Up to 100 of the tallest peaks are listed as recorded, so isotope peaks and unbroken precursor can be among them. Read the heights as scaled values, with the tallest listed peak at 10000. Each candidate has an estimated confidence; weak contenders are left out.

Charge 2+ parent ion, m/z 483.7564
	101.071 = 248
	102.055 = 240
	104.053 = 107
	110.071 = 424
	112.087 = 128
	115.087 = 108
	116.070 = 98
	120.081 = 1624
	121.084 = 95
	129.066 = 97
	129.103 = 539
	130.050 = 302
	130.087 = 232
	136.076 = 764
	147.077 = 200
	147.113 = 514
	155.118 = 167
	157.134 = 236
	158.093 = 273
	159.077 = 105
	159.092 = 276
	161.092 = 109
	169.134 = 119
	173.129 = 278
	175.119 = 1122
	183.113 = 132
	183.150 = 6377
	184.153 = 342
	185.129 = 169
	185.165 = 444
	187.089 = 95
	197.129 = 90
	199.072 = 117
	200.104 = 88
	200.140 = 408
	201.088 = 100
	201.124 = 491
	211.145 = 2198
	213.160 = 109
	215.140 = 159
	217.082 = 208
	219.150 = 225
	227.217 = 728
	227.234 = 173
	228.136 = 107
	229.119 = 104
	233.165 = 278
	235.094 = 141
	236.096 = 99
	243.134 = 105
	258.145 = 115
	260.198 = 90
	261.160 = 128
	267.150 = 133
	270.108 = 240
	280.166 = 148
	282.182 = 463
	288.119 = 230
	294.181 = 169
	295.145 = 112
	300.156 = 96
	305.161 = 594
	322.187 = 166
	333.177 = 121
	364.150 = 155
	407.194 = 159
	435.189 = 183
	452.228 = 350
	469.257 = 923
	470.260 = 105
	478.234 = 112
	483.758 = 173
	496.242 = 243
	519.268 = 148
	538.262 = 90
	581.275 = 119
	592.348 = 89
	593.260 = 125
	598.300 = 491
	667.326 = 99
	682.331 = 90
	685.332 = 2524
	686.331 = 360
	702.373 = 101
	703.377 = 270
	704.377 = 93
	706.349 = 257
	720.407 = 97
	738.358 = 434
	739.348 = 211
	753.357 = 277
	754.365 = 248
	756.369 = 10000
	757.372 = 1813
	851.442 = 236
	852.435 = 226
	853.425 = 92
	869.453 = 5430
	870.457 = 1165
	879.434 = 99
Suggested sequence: PLASEFFR, very strong, 99%
Molecular formula: C46H67N11O12
Explained intensity: 77%
Measured neutral mass: 965.498 Da
Stretches of unproven order: none
Fragment matches:
m/z 175.119: y1
m/z 322.187: y2
m/z 469.257: y3
m/z 598.300: y4
m/z 685.332: y5
m/z 756.369: y6
m/z 869.453: y7
m/z 211.145: b2
m/z 282.182: b3
m/z 158.093: y1-NH3
m/z 305.161: y2-NH3
m/z 452.228: y3-NH3
m/z 581.275: y4-NH3
m/z 667.326: y5-H2O
m/z 738.358: y6-H2O
m/z 739.348: y6-NH3
m/z 851.442: y7-H2O
m/z 852.435: y7-NH3
m/z 183.150: a2
m/z 483.758: p^2
m/z 157.134: int. LA-CO
m/z 159.077: int. AS
m/z 185.129: int. LA
m/z 199.072: int. SE-H2O
m/z 217.082: int. SE
m/z 267.150: int. FF-CO
m/z 270.108: int. ASE-H2O
m/z 288.119: int. ASE
m/z 295.145: int. FF
m/z 364.150: int. SEF
m/z 435.189: int. ASEF
m/z 102.055: E immonium
m/z 112.087: R-NH3 immonium
m/z 120.081: F immonium
m/z 121.084: F immonium+i
m/z 184.153: a2+i
m/z 470.260: y3+i
m/z 686.331: y5+i
m/z 757.372: y6+i
m/z 870.457: y7+i

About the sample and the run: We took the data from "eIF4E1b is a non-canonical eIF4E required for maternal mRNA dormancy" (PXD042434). The sample was prepared from Danio rerio. Protein cleavage by trypsin. Fragmentation: HCD.